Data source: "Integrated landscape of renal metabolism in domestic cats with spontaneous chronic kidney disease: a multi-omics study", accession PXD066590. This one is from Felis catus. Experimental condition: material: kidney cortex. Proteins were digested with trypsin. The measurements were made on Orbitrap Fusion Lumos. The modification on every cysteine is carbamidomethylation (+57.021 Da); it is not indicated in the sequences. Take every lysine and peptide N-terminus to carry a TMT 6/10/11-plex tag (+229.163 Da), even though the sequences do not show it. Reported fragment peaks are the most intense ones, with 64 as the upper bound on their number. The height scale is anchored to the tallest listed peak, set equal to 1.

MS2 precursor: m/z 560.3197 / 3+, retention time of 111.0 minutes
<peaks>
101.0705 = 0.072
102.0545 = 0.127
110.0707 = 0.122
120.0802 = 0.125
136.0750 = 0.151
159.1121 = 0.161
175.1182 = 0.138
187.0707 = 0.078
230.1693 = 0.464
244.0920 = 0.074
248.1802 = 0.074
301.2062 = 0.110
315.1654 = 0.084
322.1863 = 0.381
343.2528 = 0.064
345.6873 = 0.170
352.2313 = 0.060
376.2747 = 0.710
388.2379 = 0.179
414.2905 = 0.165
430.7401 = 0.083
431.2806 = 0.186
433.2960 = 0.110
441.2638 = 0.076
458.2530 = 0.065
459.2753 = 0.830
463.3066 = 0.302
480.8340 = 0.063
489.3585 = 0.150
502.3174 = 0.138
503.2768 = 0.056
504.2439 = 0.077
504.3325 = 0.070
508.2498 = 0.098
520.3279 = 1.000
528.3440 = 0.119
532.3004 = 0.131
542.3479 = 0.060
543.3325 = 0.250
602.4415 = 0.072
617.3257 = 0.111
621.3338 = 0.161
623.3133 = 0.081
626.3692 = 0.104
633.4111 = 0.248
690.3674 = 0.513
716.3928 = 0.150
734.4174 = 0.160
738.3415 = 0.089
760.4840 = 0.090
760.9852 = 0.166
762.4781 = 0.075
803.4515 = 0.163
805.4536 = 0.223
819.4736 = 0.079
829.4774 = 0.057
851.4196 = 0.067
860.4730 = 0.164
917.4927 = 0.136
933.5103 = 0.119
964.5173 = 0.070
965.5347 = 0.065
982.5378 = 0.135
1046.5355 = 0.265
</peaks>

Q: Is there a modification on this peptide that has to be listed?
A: Reportable modification: yes; oxidation on M4.

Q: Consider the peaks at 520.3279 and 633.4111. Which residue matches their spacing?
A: They sit 113.0832 apart, and that matches leucine or isoleucine (L/I) (residue mass 113.0841).

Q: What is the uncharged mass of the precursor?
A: M = (m/z − 1.00728) × 3 = 1677.937 Da.

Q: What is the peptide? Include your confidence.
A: AIEM[Oxidation]LGGELGSK
Probability: 99%

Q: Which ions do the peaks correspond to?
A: y1 at 376.2747; y2 at 463.3066; y3 at 520.3279; y4 at 633.4111; y6 at 819.4736; b1 at 301.2062; b2 at 414.2905; b3 at 543.3325; b4 at 690.3674; b5 at 803.4515; b6 at 860.4730; b7 at 917.4927; b8 at 1046.5355; y3-18 at 502.3174; b4-64 at 626.3692; b8-64 at 982.5378; int(GGE) at 244.0920; Imm-E at 102.0545; intact tag at 230.1693